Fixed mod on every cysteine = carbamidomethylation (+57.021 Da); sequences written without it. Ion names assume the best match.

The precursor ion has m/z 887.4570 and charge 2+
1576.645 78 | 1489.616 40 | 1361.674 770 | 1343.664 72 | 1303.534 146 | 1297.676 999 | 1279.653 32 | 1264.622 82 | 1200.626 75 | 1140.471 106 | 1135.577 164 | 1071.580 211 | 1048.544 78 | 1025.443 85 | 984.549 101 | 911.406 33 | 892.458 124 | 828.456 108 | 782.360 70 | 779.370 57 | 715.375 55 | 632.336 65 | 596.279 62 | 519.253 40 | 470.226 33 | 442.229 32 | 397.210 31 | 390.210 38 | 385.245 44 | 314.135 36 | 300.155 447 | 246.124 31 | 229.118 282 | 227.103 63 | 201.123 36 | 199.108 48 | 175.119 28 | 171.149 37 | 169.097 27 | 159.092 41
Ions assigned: 175.119 is y1 | 199.108 is internal PE-28 | 201.123 is a2 | 227.103 is internal PE | 229.118 is b2 | 300.155 is b3 | 314.135 is internal PES | 390.210 is y3 | 397.210 is internal DALP | 470.226 is internal PESGV | 519.253 is y4 | 632.336 is y5 | 715.375 is y6-64 | 779.370 is y6 | 828.456 is y7-64 | 892.458 is y7 | 984.549 is y9-64 | 1048.544 is y9 | 1071.580 is y10-64 | 1135.577 is y10 | 1200.626 is y11-64 | 1264.622 is y11 | 1297.676 is y12-64 | 1343.664 is y12-18 | 1361.674 is y12
Possible peptides:
1. IDALPESGVLM[Oxidation]LENTR [firm]
Molecular formula: C75H128N20O27S; Calculated monoisotopic mass: 1772.8979 Da; Precursor mass error: +0.9 ppm; Bond coverage: 12 of 15; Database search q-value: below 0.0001; Protein: Phosphoglycerate kinase (pgk, A0A0B7GTT2); Position in protein: 121-136; Precursor neutral mass: 1772.899 Da; Order not fixed by the main ion series: I1-D2, G8-V9, N14-T15
Probably co-isolated: VVSWYDNEWGYSNR, charge 2, m/z 887.90; its peaks: 596.279 is y5 | 782.360 is y6 | 911.406 is y7 | 1025.443 is y8 | 1140.471 is y9 | 1303.534 is y10 | 1489.616 is y11 | 1576.645 is y12

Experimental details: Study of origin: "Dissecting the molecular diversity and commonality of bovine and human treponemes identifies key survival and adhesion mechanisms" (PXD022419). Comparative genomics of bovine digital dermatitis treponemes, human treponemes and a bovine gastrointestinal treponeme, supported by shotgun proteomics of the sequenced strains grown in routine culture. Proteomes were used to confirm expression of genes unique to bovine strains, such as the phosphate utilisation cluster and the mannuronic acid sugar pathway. Protease for the digest: trypsin. Acquisition was done on Q Exactive.